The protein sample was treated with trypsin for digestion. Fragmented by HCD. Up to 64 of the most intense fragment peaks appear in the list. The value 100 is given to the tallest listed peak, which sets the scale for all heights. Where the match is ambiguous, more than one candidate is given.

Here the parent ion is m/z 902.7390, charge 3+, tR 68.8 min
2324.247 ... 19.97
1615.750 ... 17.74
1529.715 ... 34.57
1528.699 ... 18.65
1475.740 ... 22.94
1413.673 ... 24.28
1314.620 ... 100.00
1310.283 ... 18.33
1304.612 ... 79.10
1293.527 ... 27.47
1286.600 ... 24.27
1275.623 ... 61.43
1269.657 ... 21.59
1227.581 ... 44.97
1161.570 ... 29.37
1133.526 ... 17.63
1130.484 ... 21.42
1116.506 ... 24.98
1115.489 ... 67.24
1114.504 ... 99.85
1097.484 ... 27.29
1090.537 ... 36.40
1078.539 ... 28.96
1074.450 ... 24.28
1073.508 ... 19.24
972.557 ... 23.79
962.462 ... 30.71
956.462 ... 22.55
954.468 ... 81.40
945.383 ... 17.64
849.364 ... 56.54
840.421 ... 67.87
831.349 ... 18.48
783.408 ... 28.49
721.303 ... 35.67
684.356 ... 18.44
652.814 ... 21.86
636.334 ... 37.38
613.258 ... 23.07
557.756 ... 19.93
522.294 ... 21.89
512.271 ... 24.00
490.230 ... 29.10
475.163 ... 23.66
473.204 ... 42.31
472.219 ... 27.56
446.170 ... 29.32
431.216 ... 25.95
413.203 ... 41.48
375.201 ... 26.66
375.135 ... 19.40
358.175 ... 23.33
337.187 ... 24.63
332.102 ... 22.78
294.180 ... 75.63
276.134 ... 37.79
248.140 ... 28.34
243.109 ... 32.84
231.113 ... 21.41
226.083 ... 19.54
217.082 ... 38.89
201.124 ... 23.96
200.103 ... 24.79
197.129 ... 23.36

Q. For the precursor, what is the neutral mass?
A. Result 2705.195 Da; calc: (m/z − 1.00728) × 3.

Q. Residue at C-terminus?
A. Lysine, K.

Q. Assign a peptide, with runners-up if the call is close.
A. QFVDC[Carbamidomethyl]AQNQSDVSLC[Carbamidomethyl]NGFNDIFK (prob. 99%)

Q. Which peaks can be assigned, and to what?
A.
| m/z | ion |
|---|---|
| 200.10 | int AQ |
| 201.12 | int SL |
| 243.11 | int QN |
| 248.14 | a(2) |
| 276.13 | b(2) |
| 294.18 | y(2) |
| 332.10 | int C[Carbamidomethyl]NG |
| 358.18 | b(3)-NH3 |
| 375.14 | int VDC[Carbamidomethyl] |
| 375.20 | b(3) |
| 446.17 | int VDC[Carbamidomethyl]A |
| 472.22 | b(4)-H2O |
| 473.20 | b(4)-NH3 |
| 475.16 | int DC[Carbamidomethyl]AQ |
| 490.23 | b(4) |
| 522.29 | y(4) |
| 557.76 | y(9)^2 |
| 636.33 | y(5) |
| 721.30 | b(6) |
| 783.41 | y(6) |
| 831.35 | b(7)-H2O |
| 840.42 | y(7) |
| 849.36 | b(7) |
| 945.38 | b(8)-H2O |
| 954.47 | y(8) |
| 1074.45 | b(9)-NH3 |
| 1097.48 | y(9)-NH3 |
| 1114.50 | y(9) |
| 1227.58 | y(10) |
| 1293.53 | b(11) |
| 1314.62 | y(11) |
| 1413.67 | y(12) |
| 1528.70 | y(13) |
| 1615.75 | y(14) |

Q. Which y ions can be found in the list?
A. y2, y4, y5, y6, y7, y8, y9, y10, y11, y12, y13 and y14.